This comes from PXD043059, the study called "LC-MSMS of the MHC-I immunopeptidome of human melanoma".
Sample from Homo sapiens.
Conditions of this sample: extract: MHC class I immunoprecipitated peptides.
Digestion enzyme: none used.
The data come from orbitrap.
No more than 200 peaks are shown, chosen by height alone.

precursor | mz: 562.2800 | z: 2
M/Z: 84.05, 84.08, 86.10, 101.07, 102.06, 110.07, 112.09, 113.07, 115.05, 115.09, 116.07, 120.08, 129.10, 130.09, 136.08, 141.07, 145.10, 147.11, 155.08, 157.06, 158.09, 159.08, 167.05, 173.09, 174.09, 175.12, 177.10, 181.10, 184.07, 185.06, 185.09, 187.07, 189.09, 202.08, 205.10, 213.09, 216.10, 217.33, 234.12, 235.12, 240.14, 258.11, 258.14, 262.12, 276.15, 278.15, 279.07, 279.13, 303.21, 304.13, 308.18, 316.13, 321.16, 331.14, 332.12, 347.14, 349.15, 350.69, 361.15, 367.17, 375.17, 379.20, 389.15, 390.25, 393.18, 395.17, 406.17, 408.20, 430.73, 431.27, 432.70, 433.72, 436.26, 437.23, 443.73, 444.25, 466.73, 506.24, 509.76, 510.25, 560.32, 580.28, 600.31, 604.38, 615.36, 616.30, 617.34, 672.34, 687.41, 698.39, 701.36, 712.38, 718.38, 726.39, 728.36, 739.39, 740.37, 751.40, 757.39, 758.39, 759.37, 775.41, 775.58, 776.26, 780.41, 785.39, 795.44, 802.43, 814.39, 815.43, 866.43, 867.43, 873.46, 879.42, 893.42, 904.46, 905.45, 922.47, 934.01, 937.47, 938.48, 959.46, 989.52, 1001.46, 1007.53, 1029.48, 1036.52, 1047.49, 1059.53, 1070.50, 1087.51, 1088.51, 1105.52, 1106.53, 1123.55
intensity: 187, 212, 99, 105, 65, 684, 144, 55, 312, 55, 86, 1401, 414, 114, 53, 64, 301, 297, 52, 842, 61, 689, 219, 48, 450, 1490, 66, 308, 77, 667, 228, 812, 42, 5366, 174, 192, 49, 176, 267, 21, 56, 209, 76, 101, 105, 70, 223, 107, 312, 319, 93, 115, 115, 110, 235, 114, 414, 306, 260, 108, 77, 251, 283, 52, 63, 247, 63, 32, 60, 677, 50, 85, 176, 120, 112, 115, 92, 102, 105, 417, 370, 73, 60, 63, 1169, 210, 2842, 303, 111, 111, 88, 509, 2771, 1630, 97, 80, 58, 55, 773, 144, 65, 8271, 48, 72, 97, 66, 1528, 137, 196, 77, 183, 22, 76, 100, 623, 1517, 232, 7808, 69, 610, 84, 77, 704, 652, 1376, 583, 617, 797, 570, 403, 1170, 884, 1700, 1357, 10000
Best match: SNFGTGEQKR (very strong, 99%)
PTMs: none | Elemental formula: C46H74N16O17 | Calculated monoisotopic mass: 1122.5418 Da | Explained intensity: 66% | Backbone bonds with an ion: 9 of 9 | Protein's organism: Homo sapiens | Observed mass: 1122.545 Da | Order not shown by the fragments: none
Marked peaks: 84.05 imm. E-H2O; 84.08 imm. K-NH3; 101.07 imm. Q; 102.06 imm. E; 112.09 imm. R-NH3; 120.08 imm. F; 141.07 GT-H2O internal; 158.09 y1-NH3; 159.08 GT internal; 174.09 a2; 175.12 y1; 177.10 FG-CO internal; 184.07 b2-H2O; 185.06 b2-NH3; 187.07 GE internal; 202.08 b2; 205.10 FG internal; 216.10 GTG internal; 234.12 NF-CO internal; 258.11 EQ internal; 262.12 NF internal; 303.21 y2; 321.16 a3; 331.14 b3-H2O; 332.12 b3-NH3; 349.15 b3; 350.69 y6-H2O(2+); 379.20 y7-H2O(2+); 389.15 b4-NH3; 406.17 b4; 431.27 y3; 509.76 y9-H2O(2+); 510.25 y9-NH3(2+); 560.32 y4; 600.31 y5-NH3; 617.34 y5; 701.36 y6-NH3; 718.38 y6; 757.39 y7-H2O; 758.39 y7-H2O iso1; 775.41 y7; 904.46 y8-H2O; 905.45 y8-NH3; 922.47 y8; 1036.52 y9; 1123.55 precursor